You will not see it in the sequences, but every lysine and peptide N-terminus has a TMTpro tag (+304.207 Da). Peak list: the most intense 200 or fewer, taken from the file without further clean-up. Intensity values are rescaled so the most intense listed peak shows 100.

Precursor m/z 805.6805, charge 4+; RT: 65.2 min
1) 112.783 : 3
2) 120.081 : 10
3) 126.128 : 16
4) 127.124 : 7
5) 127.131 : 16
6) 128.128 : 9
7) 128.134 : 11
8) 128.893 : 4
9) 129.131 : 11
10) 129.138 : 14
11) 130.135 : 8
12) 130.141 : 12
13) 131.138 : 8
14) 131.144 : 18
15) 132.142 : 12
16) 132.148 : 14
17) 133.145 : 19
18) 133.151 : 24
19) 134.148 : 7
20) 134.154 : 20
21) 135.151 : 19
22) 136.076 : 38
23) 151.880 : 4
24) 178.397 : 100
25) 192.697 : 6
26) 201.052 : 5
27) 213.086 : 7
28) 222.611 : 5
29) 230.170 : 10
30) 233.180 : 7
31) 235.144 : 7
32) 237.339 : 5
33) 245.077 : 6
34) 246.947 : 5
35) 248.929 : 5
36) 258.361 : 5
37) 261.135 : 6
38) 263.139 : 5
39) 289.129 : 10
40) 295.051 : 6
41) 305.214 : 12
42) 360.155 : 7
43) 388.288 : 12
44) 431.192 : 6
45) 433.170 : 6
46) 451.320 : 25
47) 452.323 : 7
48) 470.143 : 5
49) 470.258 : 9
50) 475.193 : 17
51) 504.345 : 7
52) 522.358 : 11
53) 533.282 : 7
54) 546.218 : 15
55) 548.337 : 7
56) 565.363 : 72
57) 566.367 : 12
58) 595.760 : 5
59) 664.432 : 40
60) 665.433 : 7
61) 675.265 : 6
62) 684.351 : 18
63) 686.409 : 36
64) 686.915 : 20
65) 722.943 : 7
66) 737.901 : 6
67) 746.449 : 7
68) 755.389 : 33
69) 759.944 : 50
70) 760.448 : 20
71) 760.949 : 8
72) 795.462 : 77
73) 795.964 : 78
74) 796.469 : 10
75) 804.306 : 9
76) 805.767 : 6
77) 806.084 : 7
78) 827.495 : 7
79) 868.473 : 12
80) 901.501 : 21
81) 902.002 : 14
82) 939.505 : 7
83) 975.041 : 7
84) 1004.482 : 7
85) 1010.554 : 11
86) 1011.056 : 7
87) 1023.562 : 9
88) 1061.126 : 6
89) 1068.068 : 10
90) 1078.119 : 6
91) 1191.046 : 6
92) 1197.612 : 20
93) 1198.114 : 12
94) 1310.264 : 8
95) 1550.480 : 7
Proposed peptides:
- TYDAIAKFAPDFADEEYVNK: confident, 99%
Mods: only the fixed ones; Elemental formula: C130[13C]21H226N26[15N]6O44; Calculated monoisotopic mass: 3218.6957 Da; Precursor mass error: -0.9 ppm; Share of listed intensity explained: 73%; Bonds covered: 15 of 19; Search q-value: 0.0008; From protein: Glycerol-1-phosphate phosphohydrolase 1 (GPP1, P41277); Residues: 58-77; Organism: Saccharomyces cerevisiae
Annotated peaks: 451.320: y1, 565.363: y2, 664.432: y3, 827.495: y4, 684.351: b3, 755.389: b4, 868.473: b5, 939.505: b6, 686.409: b7++, 759.944: b8++, 795.462: b9++, 901.501: b11++, 975.041: b12++, 1010.554: b13++, 1068.068: b14++, 548.337: y2-NH3, 470.258: y5-NH3++, 213.086: internal PD, 235.144: internal YV-CO, 245.077: internal DE, 263.139: internal YV, 360.155: internal PDF, 431.192: internal FAPD, 504.345: internal AK, 546.218: internal PDFAD, 675.265: internal PDFADE, 120.081: imm F, 136.076: imm Y, 305.214: intact tag, 126.128: tag reporter, 127.124: tag reporter, 127.131: tag reporter, 128.128: tag reporter, 128.134: tag reporter, 129.131: tag reporter, 129.138: tag reporter, 130.135: tag reporter, 130.141: tag reporter, 131.138: tag reporter, 131.144: tag reporter, 132.142: tag reporter, 132.148: tag reporter, 133.145: tag reporter, 133.151: tag reporter, 134.148: tag reporter, 134.154: tag reporter, 135.151: tag reporter, 452.323: y1 M+1, 566.367: y2 M+1, 665.433: y3 M+1, 686.915: b7++ M+1, 760.448: b8++ M+1, 760.949: b8++ M+2, 795.964: b9++ M+1, 796.469: b9++ M+2, 902.002: b11++ M+1, 1011.056: b13++ M+1

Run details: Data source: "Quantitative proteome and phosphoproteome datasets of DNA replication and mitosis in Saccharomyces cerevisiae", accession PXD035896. Source species: Saccharomyces cerevisiae. The study profiles proteome and phosphoproteome changes during S-phase progression and mitotic arrest in budding yeast. Triplicate cultures were synchronized in G1 with alpha factor and released into fresh medium (harvested at 30 and 40 min, early and late S-phase) or into nocodazole (harvested at 90 min, mitotic arrest). Samples were multiplexed with TMT isobaric tags. The sample: strain: W303; material: cells; genotype: wild type; medium: YEPD (yeast extract, peptone, glucose); method: TMT isobaric labelling. The peptides come from proteins digested with trypsin. Fragmented by HCD.